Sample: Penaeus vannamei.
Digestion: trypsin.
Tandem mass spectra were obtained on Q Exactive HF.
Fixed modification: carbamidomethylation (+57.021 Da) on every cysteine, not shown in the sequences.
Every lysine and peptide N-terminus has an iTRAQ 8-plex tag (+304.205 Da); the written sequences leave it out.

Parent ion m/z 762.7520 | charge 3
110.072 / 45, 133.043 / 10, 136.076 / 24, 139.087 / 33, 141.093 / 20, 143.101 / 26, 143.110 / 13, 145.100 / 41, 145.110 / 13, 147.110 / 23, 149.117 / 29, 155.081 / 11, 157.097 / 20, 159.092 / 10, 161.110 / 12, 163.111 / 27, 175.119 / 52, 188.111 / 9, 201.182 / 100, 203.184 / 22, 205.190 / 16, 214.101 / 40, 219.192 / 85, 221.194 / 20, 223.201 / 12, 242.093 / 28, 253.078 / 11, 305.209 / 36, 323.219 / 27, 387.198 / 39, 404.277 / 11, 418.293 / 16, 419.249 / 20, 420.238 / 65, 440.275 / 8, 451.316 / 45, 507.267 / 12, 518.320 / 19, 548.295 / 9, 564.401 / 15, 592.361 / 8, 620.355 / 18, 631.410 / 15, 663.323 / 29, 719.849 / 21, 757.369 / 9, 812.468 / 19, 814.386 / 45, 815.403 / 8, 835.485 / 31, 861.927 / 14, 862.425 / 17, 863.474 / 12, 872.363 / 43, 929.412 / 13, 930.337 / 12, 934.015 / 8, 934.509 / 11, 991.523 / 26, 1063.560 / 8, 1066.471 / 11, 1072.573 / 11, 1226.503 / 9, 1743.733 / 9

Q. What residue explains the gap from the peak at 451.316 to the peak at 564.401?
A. Taking the difference yields 113.085, in agreement with leucine or isoleucine (L/I), residue mass 113.084.

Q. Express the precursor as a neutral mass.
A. M = (m/z − 1.00728) × 3 = 2285.234 Da.

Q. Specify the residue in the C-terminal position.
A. The residue is lysine (K).

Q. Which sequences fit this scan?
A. DGAN[Deamidated]MIRPYDVANIK, probability 99%

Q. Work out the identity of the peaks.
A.
y1	451.316
y2	564.401
y11++	812.468
y14++	934.015
b1	420.238
b3	548.295
b4	663.323
b7	1063.560
b10++	719.849
b13++	861.927
Imm-Y	136.076
b13++ isotope	862.425
y14++ isotope	934.509

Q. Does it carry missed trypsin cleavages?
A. It has none.

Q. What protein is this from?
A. Proteasome subunit beta (C7M84_022251, A0A3R7MJS2), residues 189 to 203.

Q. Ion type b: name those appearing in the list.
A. b1, b3, b4, b7, b10 and b13.